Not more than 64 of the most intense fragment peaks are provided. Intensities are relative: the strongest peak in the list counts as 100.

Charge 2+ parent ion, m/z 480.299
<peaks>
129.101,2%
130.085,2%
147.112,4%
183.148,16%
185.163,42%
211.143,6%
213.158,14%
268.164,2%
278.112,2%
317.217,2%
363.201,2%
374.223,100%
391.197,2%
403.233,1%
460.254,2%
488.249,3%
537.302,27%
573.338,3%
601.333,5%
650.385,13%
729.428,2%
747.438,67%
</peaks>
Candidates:
#1 LVPIGYGIK: 99%
Elemental formula: C47H78N10O11 | Theoretical neutral mass: 958.5852 Da | Share of listed intensity explained: 97% | Residues whose order the peaks leave open: L1-V2, G5-Y6, G7-I8
Matched peaks: 129.101 -> y1-H2O; 130.085 -> y1-NH3; 147.112 -> y1; 183.148 -> int. PI-CO; 185.163 -> a2; 211.143 -> int. PI; 213.158 -> b2; 268.164 -> int. PIG; 278.112 -> int. GYG; 317.217 -> y3; 374.223 -> y7^2; 391.197 -> int. IGYG; 488.249 -> int. PIGYG; 537.302 -> y5; 601.333 -> int. PIGYGI; 650.385 -> y6; 747.438 -> y7

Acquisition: The study covers Yarrowia lipolytica and Rhodotorula toruloides. The sample: strain: IFO0880; material: cells; method: label-free data-dependent acquisition, Orbitrap Fusion Lumos. Digestion of the proteins employed trypsin. The experiment used HCD for fragmentation.